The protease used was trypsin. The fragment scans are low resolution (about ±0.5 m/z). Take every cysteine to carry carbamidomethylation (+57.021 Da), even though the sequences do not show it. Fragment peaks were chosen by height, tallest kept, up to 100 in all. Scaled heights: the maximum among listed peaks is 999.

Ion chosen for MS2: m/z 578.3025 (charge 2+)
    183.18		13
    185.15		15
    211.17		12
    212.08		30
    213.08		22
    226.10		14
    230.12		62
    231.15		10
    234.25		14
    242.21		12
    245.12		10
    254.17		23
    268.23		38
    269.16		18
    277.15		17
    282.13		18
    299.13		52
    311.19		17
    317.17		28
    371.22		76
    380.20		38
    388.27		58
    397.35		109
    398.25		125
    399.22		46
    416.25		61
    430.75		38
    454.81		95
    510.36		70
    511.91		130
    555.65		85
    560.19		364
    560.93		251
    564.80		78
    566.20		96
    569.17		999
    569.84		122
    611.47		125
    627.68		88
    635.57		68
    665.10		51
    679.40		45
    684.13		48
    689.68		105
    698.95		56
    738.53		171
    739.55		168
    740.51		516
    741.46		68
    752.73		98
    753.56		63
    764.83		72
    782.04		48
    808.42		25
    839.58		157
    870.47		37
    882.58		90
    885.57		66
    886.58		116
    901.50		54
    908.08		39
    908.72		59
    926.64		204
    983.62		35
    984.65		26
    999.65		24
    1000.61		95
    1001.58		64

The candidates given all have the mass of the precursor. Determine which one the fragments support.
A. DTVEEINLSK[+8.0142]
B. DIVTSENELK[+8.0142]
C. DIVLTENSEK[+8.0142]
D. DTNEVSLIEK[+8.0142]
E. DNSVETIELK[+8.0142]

E
Matched fragment ions of the b and y series: 2 for A, 3 for B, 2 for C, 4 for D and 12 for E.

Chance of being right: 99%
Fragment ions:
m/z 212.08: b2-H2O
m/z 230.12: b2
m/z 268.23: y2
m/z 299.13: b3-H2O
m/z 317.17: b3
m/z 388.27: a4
m/z 397.35: y3
m/z 398.25: b4-H2O
m/z 416.25: b4
m/z 454.81: y8-H2O++
m/z 510.36: y4
m/z 511.91: y9-H2O++
m/z 569.17: precursor-H2O++
m/z 611.47: y5
m/z 740.51: y6
m/z 839.58: y7
m/z 870.47: b8-H2O
m/z 926.64: y8
m/z 983.62: b9-H2O
m/z 1001.58: b9